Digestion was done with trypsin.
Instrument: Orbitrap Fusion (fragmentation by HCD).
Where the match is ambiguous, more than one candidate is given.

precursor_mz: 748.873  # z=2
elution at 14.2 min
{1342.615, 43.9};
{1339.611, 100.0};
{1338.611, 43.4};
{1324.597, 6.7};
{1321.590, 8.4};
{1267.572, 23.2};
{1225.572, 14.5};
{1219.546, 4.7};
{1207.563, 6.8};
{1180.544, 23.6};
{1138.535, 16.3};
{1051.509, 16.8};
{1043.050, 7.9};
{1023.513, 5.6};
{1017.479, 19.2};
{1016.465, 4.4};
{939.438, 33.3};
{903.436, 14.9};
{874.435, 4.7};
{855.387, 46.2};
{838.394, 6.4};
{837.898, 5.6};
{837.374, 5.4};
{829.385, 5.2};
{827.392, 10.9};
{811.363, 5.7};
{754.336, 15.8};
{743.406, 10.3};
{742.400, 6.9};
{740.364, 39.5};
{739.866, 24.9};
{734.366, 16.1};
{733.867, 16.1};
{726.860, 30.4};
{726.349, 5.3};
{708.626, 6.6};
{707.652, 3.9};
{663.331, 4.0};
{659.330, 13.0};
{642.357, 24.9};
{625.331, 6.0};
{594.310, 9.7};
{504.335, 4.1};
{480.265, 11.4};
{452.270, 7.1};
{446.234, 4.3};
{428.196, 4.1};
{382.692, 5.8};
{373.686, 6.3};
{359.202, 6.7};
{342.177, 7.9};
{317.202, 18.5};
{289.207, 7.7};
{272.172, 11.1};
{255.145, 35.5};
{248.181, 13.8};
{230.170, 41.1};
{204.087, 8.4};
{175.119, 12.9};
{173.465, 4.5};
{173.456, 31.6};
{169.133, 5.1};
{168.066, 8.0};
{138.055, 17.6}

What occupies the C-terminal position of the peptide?
That is arginine (R).

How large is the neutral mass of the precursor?
It comes to 1495.731 Da, via (m/z − 1.00728) × 2.

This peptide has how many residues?
A total of 11 residues.

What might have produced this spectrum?
(tmt)-SYNC(cam)TPVSSPR
Certainty: 99%

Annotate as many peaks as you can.
y1 = 175.119; cleaved tag = 230.170; y2-NH3 = 255.145; y2 = 272.172; a1 = 289.207; b1 = 317.202; y3-NH3 = 342.177; y3 = 359.202; y4 = 446.234; a2 = 452.270; b2 = 480.265; b3 = 594.310; y6-NH3 = 625.331; y6 = 642.357; a4 = 726.349; prec-H2O^2 = 739.866; prec-NH3^2 = 740.364; y7 = 743.406; b4 = 754.336; a5 = 827.392; b5-H2O = 837.374; b5 = 855.387; y8 = 903.436; y9 = 1017.479; a7 = 1023.513; b7 = 1051.509; b8 = 1138.535; y10 = 1180.544; b9-H2O = 1207.563; b9 = 1225.572

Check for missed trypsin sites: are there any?
Missed cleavages: none.

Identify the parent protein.
Regulatory-associated protein of mTOR (RPTOR, Q8N122), residues 359 to 369.

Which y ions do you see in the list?
y1, y2, y3, y4, y6, y7, y8, y9 and y10.